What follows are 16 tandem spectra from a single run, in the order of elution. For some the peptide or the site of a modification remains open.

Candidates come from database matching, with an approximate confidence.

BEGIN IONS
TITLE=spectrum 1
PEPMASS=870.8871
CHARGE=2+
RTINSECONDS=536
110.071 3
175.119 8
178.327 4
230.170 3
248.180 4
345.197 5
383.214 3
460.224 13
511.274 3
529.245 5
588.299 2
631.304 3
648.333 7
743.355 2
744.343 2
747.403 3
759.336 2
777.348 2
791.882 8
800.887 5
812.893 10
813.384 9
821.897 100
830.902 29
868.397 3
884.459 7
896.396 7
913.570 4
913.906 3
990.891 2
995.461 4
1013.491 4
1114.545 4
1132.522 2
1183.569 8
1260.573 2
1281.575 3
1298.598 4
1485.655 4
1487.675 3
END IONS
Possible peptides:
1) [TMT6plex]-DDS[Phospho]TEHVHQAHR (confident)
From protein: Histidine-rich calcium-binding protein (Hrc, Q9WVE4)
Precursor neutral mass: 1739.760 Da
Specificity: one end was not made by the enzyme
Peak annotations: 175.119 -> y1, 383.214 -> y3, 511.274 -> y4, 648.333 -> y5, 747.403 -> y6, 884.459 -> y7, 1114.545 -> y9, 345.197 -> b1, 460.224 -> b2, 631.304 -> y5-NH3, 1183.569 -> y10-H3PO4, 1298.598 -> y11-H3PO4, 529.245 -> b3-H3PO4, 759.336 -> b5-H3PO4, 896.396 -> b6-H3PO4, 995.461 -> b7-H3PO4, 1132.522 -> b8-H3PO4, 1260.573 -> b9-H3PO4, 821.897 -> prec-H3PO4(2+), 110.071 -> immonium H, 230.170 -> tag ion

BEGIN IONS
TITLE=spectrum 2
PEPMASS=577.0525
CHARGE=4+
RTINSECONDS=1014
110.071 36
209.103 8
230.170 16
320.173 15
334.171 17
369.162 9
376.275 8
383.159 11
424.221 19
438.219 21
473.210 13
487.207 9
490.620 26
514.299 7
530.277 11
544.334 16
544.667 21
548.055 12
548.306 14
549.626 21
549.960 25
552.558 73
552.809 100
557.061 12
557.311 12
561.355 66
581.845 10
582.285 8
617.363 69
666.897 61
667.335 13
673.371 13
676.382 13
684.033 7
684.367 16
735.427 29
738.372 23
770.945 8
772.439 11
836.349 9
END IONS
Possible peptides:
1) [TMT6plex]-SSS[Phospho]GHAHVAK[TMT6plex]EN[Deamidated]GQK[TMT6plex] (probable)
From protein: Aspartate-beta-hydroxylase (Asph, A2AL78)
Precursor neutral mass: 2304.181 Da
Peak annotations: 376.275 -> y1, 561.355 -> y3, 676.382 -> y4, 581.845 -> y6(2+), 617.363 -> y7(2+), 666.897 -> y8(2+), 735.427 -> y9(2+), 490.620 -> y9(3+), 770.945 -> y10(2+), 514.299 -> y10(3+), 383.159 -> b5(2+), 836.349 -> b6, 487.207 -> b7(2+), 582.285 -> b12(3+), 530.277 -> b4-H3PO4, 667.335 -> b5-H3PO4, 334.171 -> b5-H3PO4(2+), 738.372 -> b6-H3PO4, 438.219 -> b7-H3PO4(2+), 552.558 -> prec-H3PO4(4+), 209.103 -> int(HA), 673.371 -> int(AK[TMT6plex]EN[Deamidated]), 110.071 -> immonium H, 230.170 -> tag ion, 552.809 -> prec-H3PO4(4+)+i

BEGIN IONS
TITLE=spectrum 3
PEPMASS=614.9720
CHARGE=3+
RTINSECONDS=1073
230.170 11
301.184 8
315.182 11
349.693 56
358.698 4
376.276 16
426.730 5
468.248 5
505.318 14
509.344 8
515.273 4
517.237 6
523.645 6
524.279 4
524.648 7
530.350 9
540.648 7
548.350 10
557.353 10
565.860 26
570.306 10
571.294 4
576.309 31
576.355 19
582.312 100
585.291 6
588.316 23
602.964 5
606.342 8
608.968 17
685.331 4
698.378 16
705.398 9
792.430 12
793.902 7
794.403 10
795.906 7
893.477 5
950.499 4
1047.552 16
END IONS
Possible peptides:
1) [TMT6plex]-RNESPGTS[Phospho]EAQ[Deamidated]K[TMT6plex] (possible)
Precursor neutral mass: 1841.894 Da
Peak annotations: 376.276 -> y1, 505.318 -> y2, 576.355 -> y3, 705.398 -> y4, 315.182 -> b3(2+), 358.698 -> b4(2+), 515.273 -> y8-H3PO4(2+), 698.378 -> b4-H2O, 349.693 -> b4-H2O(2+), 426.730 -> b6-H2O(2+), 585.291 -> b9-H3PO4(2+), 685.331 -> b11-H3PO4(2+), 582.312 -> prec-H3PO4(3+), 608.968 -> prec-H2O(3+), 230.170 -> tag ion

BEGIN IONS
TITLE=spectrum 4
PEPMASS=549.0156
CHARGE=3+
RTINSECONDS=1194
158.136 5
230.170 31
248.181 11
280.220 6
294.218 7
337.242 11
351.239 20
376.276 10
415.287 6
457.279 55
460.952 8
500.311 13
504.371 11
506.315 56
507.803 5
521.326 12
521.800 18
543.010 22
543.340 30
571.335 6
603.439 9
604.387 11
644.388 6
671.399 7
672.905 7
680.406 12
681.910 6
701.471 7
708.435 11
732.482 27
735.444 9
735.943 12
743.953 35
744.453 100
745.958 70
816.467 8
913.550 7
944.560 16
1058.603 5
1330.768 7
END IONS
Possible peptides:
1) K[TMT6plex]K[TMT6plex]NPDEVK[TMT6plex] (unlikely)
2) [TMT6plex]-KK[TMT6plex]NPDEVK[TMT6plex] (unlikely)
Precursor neutral mass: 1644.025 Da
Peak annotations (first sequence): 376.276 -> y1, 604.387 -> y3, 816.467 -> y5, 644.388 -> y7(2+), 415.287 -> b3(2+), 521.326 -> b5(2+), 543.010 -> prec-H2O(3+), 543.340 -> prec-NH3(3+), 230.170 -> tag ion

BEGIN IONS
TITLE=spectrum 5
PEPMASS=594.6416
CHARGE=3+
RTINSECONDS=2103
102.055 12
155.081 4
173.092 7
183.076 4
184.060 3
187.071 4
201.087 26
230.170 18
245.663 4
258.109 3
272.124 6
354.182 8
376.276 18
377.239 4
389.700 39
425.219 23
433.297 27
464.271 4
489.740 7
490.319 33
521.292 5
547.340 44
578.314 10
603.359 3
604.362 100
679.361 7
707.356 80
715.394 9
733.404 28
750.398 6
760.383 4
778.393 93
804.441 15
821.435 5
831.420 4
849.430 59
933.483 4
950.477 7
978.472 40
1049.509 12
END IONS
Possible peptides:
1) [TMT6plex]-FQ[Deamidated]GSGAAAETTEARR (possible)
Precursor neutral mass: 1780.903 Da
Peak annotations: 933.483 -> y8, 377.239 -> b1, 707.356 -> b5, 778.393 -> b6, 849.430 -> b7, 1049.509 -> b9, 760.383 -> b6-H2O, 831.420 -> b7-H2O, 679.361 -> a5, 750.398 -> a6, 821.435 -> a7, 272.124 -> int(AAE), 102.055 -> immonium E, 230.170 -> tag ion

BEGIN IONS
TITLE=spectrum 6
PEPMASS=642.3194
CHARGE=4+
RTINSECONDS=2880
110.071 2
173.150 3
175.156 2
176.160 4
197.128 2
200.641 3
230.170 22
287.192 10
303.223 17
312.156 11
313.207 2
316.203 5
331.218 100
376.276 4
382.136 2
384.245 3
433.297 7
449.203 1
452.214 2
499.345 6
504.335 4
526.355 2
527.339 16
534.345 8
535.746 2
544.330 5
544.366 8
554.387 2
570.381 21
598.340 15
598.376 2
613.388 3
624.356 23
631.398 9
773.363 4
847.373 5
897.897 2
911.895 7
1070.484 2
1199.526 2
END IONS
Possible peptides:
1) [TMT6plex]-TPVD[Dehydrated]ESDDEIEHDEIPTGK[TMT6plex] (likely)
2) [TMT6plex]-TPVDES[Dehydrated]DDEIEHDEIPTGK[TMT6plex] (unlikely)
From protein: Myopalladin (Mypn, Q5DTJ9)
Precursor neutral mass: 2565.248 Da
Peak annotations (first sequence): 376.276 -> y1, 433.297 -> y2, 534.345 -> y3, 631.398 -> y4, 316.203 -> y4(2+), 331.218 -> b1, 527.339 -> b3, 624.356 -> b4, 1070.484 -> b8, 1199.526 -> b9, 847.373 -> b13(2+), 911.895 -> b14(2+), 613.388 -> y4-H2O, 303.223 -> a1, 499.345 -> a3, 197.128 -> int(PV), 382.136 -> int(EHD), 110.071 -> immonium H, 230.170 -> tag ion

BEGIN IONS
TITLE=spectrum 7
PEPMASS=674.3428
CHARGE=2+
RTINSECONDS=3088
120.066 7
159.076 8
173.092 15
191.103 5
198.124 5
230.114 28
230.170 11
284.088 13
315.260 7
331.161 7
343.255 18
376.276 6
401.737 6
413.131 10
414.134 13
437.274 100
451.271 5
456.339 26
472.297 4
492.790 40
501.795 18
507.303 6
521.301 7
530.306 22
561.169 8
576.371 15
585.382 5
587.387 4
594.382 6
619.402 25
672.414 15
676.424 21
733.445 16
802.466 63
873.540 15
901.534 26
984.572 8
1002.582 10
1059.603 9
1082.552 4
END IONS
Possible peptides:
1) [TMT6plex]-IIYGGS[Phospho]VTGAT (confident)
From protein: Triosephosphate isomerase (Tpi1, P17751)
Precursor neutral mass: 1346.671 Da
Specificity: one end was not made by the enzyme
Peak annotations: 120.066 -> y1, 191.103 -> y2, 343.255 -> b1, 456.339 -> b2, 619.402 -> b3, 676.424 -> b4, 733.445 -> b5, 173.092 -> y2-H2O, 230.114 -> y3-H2O, 331.161 -> y4-H2O, 802.466 -> b6-H3PO4, 901.534 -> b7-H3PO4, 1002.582 -> b8-H3PO4, 1082.552 -> b8-H2O, 1059.603 -> b9-H3PO4, 315.260 -> a1, 159.076 -> int(TG), 230.170 -> tag ion

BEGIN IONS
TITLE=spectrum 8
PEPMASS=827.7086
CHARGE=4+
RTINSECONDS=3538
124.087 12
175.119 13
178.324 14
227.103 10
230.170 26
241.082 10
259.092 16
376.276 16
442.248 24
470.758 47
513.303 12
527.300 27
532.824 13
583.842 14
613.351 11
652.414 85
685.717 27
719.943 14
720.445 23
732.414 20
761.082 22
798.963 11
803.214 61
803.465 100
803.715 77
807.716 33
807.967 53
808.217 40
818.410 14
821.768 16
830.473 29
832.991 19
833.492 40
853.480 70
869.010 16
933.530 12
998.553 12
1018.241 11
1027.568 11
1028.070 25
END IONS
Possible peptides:
1) [TMT6plex]-TGGPAPVVRPAIAGVATTTSLRADS[Phospho]PPAVIR (possible)
2) [TMT6plex]-TGGPAPVVRPAIAGVATTTS[Phospho]LRADSPPAVIR (unlikely)
Precursor neutral mass: 3306.805 Da
Peak annotations (first sequence): 175.119 -> y1, 652.414 -> y6, 613.351 -> b5, 532.824 -> b9(2+), 830.473 -> b24(3+), 803.214 -> prec-H3PO4(4+), 230.170 -> tag ion, 803.465 -> prec-H3PO4(4+)+i, 803.715 -> prec-H3PO4(4+)+2i

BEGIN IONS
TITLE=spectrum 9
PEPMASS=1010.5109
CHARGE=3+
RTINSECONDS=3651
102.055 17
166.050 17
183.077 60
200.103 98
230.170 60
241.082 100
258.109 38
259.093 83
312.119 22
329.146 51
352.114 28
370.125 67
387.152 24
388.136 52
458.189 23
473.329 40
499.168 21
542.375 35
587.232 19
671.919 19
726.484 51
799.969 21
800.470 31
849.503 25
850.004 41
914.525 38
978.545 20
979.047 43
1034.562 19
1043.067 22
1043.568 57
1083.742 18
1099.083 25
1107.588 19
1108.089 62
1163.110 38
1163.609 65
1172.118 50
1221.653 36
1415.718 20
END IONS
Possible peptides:
1) [TMT6plex]-EEEAQEEEEVQEEEK[TMT6plex]PRPK[TMT6plex] (probable)
Precursor neutral mass: 3028.511 Da
Specificity: one end was not made by the enzyme
Peak annotations: 473.329 -> y2, 726.484 -> y4, 1083.742 -> y5, 542.375 -> y5(2+), 799.969 -> y9(2+), 849.503 -> y10(2+), 978.545 -> y12(2+), 1043.067 -> y13(2+), 1107.588 -> y14(2+), 1034.562 -> y13-NH3(2+), 1099.083 -> y14-NH3(2+), 1163.110 -> y15-NH3(2+), 329.146 -> int(EAQ), 370.125 -> int(EEE-H2O), 387.152 -> int(QEE), 388.136 -> int(EEE), 458.189 -> int(EEAQ), 102.055 -> immonium E, 230.170 -> tag ion, 800.470 -> y9(2+)+i, 850.004 -> y10(2+)+i, 979.047 -> y12(2+)+i, 1163.609 -> y15-NH3(2+)+i

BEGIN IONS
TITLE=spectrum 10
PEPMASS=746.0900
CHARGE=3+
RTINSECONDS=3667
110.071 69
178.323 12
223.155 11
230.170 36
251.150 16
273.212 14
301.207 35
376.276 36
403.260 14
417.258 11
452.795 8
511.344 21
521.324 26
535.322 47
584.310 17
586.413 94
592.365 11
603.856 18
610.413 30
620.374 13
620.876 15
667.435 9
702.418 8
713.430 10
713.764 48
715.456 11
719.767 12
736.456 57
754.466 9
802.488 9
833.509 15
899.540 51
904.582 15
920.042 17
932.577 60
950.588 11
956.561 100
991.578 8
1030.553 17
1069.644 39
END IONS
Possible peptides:
1) [TMT6plex]-APLVGS[Phospho]PVHLGPSQPLK[TMT6plex] isolated at M+1 (probable)
From protein: Nestin (Nes, Q6P5H2)
Precursor neutral mass: 2235.248 Da (M+1 peak)
Peak annotations: 376.276 -> y1, 586.413 -> y3, 301.207 -> b1, 511.344 -> b3, 610.413 -> b4, 667.435 -> b5, 1030.553 -> b8, 584.310 -> b9(2+), 736.456 -> b6-H3PO4, 833.509 -> b7-H3PO4, 932.577 -> b8-H3PO4, 1069.644 -> b9-H3PO4, 535.322 -> b9-H3PO4(2+), 620.374 -> b11-H3PO4(2+), 273.212 -> a1, 223.155 -> int(HL-CO), 251.150 -> int(HL), 110.071 -> immonium H, 230.170 -> tag ion, 620.876 -> b11-H3PO4(2+)+i

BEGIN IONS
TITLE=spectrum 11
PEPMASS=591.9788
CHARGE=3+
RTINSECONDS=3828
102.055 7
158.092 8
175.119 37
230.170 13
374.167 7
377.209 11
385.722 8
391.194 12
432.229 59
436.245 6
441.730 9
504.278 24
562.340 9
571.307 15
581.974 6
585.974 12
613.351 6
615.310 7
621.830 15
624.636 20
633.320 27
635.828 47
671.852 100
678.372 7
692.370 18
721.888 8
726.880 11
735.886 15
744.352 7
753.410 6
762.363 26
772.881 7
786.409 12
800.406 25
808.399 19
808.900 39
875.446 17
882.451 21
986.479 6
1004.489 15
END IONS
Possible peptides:
1) [TMT6plex]-SDLS[Dehydrated]RELEEISER (probable)
Precursor neutral mass: 1772.915 Da
Peak annotations: 175.119 -> y1, 391.194 -> y3, 504.278 -> y4, 633.320 -> y5, 762.363 -> y6, 875.446 -> y7, 1004.489 -> y8, 615.310 -> y10(2+), 671.852 -> y11(2+), 432.229 -> b2, 385.722 -> b5(2+), 571.307 -> b8(2+), 635.828 -> b9(2+), 692.370 -> b10(2+), 735.886 -> b11(2+), 800.406 -> b12(2+), 158.092 -> y1-NH3, 374.167 -> y3-NH3, 744.352 -> y6-H2O, 986.479 -> y8-H2O, 753.410 -> b5-NH3, 377.209 -> b5-NH3(2+), 882.451 -> b6-NH3, 441.730 -> b6-NH3(2+), 726.880 -> b11-H2O(2+), 585.974 -> prec-H2O(3+), 102.055 -> immonium E, 230.170 -> tag ion

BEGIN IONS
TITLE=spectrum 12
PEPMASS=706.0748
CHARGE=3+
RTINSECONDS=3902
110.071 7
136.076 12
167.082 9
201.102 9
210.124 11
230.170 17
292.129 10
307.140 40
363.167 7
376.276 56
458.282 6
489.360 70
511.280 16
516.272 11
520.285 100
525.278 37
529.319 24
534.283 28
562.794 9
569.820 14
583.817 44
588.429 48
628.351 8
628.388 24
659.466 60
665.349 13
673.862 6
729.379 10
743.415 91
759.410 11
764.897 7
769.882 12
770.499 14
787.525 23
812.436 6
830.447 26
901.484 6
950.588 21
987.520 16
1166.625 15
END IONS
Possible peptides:
1) [TMT6plex]-DLAVDSAS[Dehydrated]PVYQAVIK[TMT6plex] (probable)
From protein: LIM domain-binding protein 3 (Ldb3, Q9JKS4)
Precursor neutral mass: 2115.203 Da
Peak annotations: 376.276 -> y1, 489.360 -> y2, 588.429 -> y3, 659.466 -> y4, 787.525 -> y5, 950.588 -> y6, 458.282 -> b2, 529.319 -> b3, 628.388 -> b4, 743.415 -> b5, 830.447 -> b6, 901.484 -> b7, 1166.625 -> b10, 770.499 -> y5-NH3, 812.436 -> b6-H2O, 167.082 -> int(S[Dehydrated]P), 292.129 -> int(YQ), 363.167 -> int(YQA), 136.076 -> immonium Y, 230.170 -> tag ion

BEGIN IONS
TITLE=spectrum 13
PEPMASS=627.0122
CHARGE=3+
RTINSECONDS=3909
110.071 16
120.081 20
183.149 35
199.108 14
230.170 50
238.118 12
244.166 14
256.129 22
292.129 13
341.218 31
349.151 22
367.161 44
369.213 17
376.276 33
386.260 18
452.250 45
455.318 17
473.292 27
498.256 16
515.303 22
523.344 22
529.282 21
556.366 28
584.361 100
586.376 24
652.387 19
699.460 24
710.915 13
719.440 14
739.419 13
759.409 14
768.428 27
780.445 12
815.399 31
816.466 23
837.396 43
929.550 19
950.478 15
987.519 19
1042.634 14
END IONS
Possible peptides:
1) [TMT6plex]-ST[Phospho]EPILIK[TMT6plex]DPID (likely)
2) [TMT6plex]-S[Phospho]TEPILIK[TMT6plex]DPID (unlikely)
From protein: Titin (Ttn, A2ASS6)
Precursor neutral mass: 1878.015 Da
Peak annotations (first sequence): 816.466 -> y5, 929.550 -> y6, 1042.634 -> y7, 837.396 -> b5, 950.478 -> b6, 710.915 -> b8(2+), 768.428 -> b9(2+), 529.282 -> b3-H3PO4, 739.419 -> b5-H3PO4, 719.440 -> b9-H3PO4(2+), 586.376 -> int(IK[TMT6plex]D), 699.460 -> int(LIK[TMT6plex]D), 230.170 -> tag ion

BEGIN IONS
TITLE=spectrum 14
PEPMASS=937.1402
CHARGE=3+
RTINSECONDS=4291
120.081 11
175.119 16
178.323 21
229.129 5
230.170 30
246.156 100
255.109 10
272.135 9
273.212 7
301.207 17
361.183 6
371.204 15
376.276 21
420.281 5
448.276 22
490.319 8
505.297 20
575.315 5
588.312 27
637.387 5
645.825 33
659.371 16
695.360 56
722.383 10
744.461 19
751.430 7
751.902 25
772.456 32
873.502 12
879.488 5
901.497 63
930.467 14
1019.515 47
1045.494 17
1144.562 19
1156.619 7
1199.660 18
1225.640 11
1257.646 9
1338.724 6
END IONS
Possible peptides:
1) [TMT6plex]-AFGPGLEPTGC[Methylthio]IVDRPAEFTIDAR isolated at M+2 (confident)
From protein: Filamin-C (Flnc, Q8VHX6)
Precursor neutral mass: 2808.399 Da (M+2 peak)
Peak annotations: 175.119 -> y1, 246.156 -> y2, 361.183 -> y3, 575.315 -> y5, 722.383 -> y6, 1019.515 -> y9, 588.312 -> y10(2+), 645.825 -> y11(2+), 695.360 -> y12(2+), 751.902 -> y13(2+), 301.207 -> b1, 448.276 -> b2, 505.297 -> b3, 659.371 -> b5, 772.456 -> b6, 901.497 -> b7, 1156.619 -> b10, 229.129 -> y2-NH3, 273.212 -> a1, 420.281 -> a2, 744.461 -> a6, 873.502 -> a7, 930.467 -> prec-H2O(3+), 272.135 -> int(DR), 371.204 -> int(VDR), 120.081 -> immonium F, 230.170 -> tag ion

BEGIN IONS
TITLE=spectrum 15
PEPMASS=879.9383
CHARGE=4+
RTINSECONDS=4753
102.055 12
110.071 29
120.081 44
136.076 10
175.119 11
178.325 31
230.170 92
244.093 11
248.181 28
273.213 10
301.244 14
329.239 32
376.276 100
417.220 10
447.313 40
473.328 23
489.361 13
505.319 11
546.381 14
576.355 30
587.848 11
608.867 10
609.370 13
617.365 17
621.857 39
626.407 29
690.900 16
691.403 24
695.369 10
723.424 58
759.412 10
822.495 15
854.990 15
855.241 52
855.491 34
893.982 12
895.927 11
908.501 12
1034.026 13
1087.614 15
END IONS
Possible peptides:
1) [TMT6plex]-VPTVPPRPGSSLS[Phospho]GS[Phospho]IENLESEAVFEAK[TMT6plex] isolated at M+1 (unlikely)
2) [TMT6plex]-VPTVPPRPGSS[Phospho]LS[Phospho]GSIENLESEAVFEAK[TMT6plex] isolated at M+1 (unlikely)
3) [TMT6plex]-VPTVPPRPGSS[Phospho]LSGS[Phospho]IENLESEAVFEAK[TMT6plex] isolated at M+1 (unlikely)
4) [TMT6plex]-VPTVPPRPGS[Phospho]SLS[Phospho]GSIENLESEAVFEAK[TMT6plex] isolated at M+1 (unlikely)
Precursor neutral mass: 3515.724 Da (M+1 peak)
Peak annotations (first sequence): 376.276 -> y1, 447.313 -> y2, 576.355 -> y3, 723.424 -> y4, 822.495 -> y5, 329.239 -> b1, 626.407 -> b4, 609.370 -> b10(2+), 895.927 -> b15-H2O(2+), 1034.026 -> b18-H3PO4(2+), 301.244 -> a1, 244.093 -> int(EN), 102.055 -> immonium E, 120.081 -> immonium F, 230.170 -> tag ion

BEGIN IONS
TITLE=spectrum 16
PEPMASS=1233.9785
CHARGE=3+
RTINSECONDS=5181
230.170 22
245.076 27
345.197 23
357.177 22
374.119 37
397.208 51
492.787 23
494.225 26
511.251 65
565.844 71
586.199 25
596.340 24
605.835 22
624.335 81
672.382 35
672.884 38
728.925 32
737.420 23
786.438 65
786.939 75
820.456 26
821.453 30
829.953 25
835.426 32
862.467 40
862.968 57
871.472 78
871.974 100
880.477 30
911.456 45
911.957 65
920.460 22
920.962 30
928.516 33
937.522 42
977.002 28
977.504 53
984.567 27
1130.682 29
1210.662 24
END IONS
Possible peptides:
1) [TMT6plex]-DK[TMT6plex]VLTDSGS[Phospho]LDSTIPGIENIITVTTEQLTT (unlikely)
2) [TMT6plex]-DK[TMT6plex]VLTDS[Phospho]GSLDSTIPGIENIITVTTEQLTT (unlikely)
Precursor neutral mass: 3698.914 Da
Peak annotations (first sequence): 345.197 -> b1, 1130.682 -> b6, 565.844 -> b6(2+), 835.426 -> b11(2+), 672.382 -> b9-H3PO4(2+), 728.925 -> b10-H3PO4(2+), 786.438 -> b11-H3PO4(2+), 829.953 -> b12-H3PO4(2+), 880.477 -> b13-H3PO4(2+), 920.460 -> b13-H2O(2+), 920.962 -> b13-NH3(2+), 977.002 -> b14-H2O(2+), 977.504 -> b14-NH3(2+), 357.177 -> int(IEN), 397.208 -> int(PGIE), 511.251 -> int(PGIEN), 624.335 -> int(PGIENI), 230.170 -> tag ion, 672.884 -> b9-H3PO4(2+)+i, 786.939 -> b11-H3PO4(2+)+i

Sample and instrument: The sample was prepared from Mus musculus. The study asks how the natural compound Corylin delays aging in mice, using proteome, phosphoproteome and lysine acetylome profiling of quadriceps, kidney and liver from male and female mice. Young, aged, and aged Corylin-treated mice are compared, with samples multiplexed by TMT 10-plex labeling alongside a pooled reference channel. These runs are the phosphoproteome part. The peptides come from proteins digested with trypsin. MS used: Orbitrap Fusion Lumos.